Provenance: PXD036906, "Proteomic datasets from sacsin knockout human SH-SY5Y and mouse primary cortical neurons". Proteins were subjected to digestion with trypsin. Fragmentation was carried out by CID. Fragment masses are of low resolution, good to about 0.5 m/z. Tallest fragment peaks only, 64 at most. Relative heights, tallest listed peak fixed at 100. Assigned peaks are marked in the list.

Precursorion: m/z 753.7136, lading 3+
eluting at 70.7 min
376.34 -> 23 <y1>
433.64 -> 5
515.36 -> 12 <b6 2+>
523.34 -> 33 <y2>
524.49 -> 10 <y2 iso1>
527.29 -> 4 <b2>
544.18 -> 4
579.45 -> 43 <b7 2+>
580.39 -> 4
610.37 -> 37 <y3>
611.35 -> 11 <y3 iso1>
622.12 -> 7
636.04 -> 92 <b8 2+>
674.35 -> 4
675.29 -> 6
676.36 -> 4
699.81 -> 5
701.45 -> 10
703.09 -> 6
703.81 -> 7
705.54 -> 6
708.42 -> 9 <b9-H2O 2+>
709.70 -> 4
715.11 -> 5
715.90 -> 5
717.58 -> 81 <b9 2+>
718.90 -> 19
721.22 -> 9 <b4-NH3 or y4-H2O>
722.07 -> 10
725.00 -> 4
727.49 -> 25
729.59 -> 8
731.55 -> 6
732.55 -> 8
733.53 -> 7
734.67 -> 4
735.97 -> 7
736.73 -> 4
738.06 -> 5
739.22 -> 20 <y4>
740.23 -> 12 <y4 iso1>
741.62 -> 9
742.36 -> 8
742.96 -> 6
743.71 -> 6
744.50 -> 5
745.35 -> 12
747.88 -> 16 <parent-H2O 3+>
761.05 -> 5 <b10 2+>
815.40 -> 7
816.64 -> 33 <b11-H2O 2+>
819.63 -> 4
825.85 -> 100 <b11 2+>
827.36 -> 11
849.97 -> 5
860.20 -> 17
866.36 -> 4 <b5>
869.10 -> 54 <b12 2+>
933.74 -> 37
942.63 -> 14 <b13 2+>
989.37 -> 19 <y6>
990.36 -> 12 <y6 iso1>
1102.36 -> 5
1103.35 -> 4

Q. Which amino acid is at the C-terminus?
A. Lysine, K.

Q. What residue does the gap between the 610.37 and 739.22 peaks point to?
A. With a residue mass of 129.04, glutamate (E) matches the gap of 128.85.

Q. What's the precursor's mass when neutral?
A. Taking the proton mass 1.00728 off the m/z and then multiplying by 3 gives 2258.119 Da.

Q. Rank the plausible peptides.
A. [+229.1629]-HC[+57.0215]PNQYQLYSESFK[+229.1629] (prob. 0.99)